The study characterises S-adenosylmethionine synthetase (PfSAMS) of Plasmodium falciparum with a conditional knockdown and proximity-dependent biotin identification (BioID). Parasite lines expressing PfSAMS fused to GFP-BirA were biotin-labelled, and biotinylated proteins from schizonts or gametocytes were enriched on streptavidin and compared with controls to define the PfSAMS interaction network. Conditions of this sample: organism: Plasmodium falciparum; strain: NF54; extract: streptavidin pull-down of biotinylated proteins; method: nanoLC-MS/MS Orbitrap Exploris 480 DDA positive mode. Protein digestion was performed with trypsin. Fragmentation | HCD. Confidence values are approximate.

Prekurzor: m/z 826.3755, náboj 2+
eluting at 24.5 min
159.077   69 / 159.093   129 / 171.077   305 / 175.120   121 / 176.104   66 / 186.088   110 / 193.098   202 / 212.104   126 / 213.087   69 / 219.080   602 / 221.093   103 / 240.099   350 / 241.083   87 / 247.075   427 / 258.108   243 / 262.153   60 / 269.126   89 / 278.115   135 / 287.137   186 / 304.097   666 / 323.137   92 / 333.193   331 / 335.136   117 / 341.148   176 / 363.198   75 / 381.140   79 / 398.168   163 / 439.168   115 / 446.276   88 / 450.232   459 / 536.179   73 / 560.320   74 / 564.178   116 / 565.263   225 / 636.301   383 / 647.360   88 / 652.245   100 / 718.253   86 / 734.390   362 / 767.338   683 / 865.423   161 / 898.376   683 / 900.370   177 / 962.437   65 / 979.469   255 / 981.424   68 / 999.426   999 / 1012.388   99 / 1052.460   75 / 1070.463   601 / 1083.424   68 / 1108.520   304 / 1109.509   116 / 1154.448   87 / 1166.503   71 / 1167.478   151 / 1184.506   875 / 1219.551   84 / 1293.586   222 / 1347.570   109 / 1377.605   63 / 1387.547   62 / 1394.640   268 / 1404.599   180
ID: EQTGQENMSSNLWK
How sure: 99%
Alternatives: n/a
Mods: none
Calculated monoisotopic mass: 1650.7308 Da
Matched intensity: 27%
Bond coverage: 10 of 13
Measured neutral mass: 1650.736 Da
Peak annotations:
159.077   69 (?) / 159.093   129 (Imm-W) / 171.077   305 (?) / 175.120   121 (?) / 176.104   66 (?) / 186.088   110 (?) / 193.098   202 (?) / 212.104   126 (?) / 213.087   69 (?) / 219.080   602 (?) / 221.093   103 (?) / 240.099   350 (b2-H2O) / 241.083   87 (b2-NH3) / 247.075   427 (?) / 258.108   243 (b2) / 262.153   60 (?) / 269.126   89 (internal-QTG-H2O) / 278.115   135 (?) / 287.137   186 (internal-QTG) / 304.097   666 (?) / 323.137   92 (?) / 333.193   331 (y2) / 335.136   117 (?) / 341.148   176 (b3-H2O) / 363.198   75 (?) / 381.140   79 (?) / 398.168   163 (b4-H2O) / 439.168   115 (?) / 446.276   88 (y3) / 450.232   459 (?) / 536.179   73 (?) / 560.320   74 (y4) / 564.178   116 (?) / 565.263   225 (?) / 636.301   383 (?) / 647.360   88 (y5) / 652.245   100 (?) / 718.253   86 (?) / 734.390   362 (y6) / 767.338   683 (?) / 865.423   161 (y7) / 898.376   683 (?) / 900.370   177 (?) / 962.437   65 (y8-NH3) / 979.469   255 (y8) / 981.424   68 (?) / 999.426   999 (?) / 1012.388   99 (?) / 1052.460   75 (?) / 1070.463   601 (?) / 1083.424   68 (?) / 1108.520   304 (y9) / 1109.509   116 (?) / 1154.448   87 (?) / 1166.503   71 (?) / 1167.478   151 (?) / 1184.506   875 (?) / 1219.551   84 (y10-NH3) / 1293.586   222 (y11) / 1347.570   109 (?) / 1377.605   63 (y12-NH3) / 1387.547   62 (?) / 1394.640   268 (y12) / 1404.599   180 (?)
Likely co-fragmented peptide: DMGYNATMMADSTSR, charge 2, m/z 825.83; its peaks: 175.120 y1 | 247.075 b2 | 262.153 y2 | 304.097 b3 | 363.198 y3 | 450.232 y4 | 652.245 b6 | 767.338 y7 | 898.376 y8 | 999.426 y9 | 1070.463 y10 | 1184.506 y11 | 1347.570 y12 | 1404.599 y13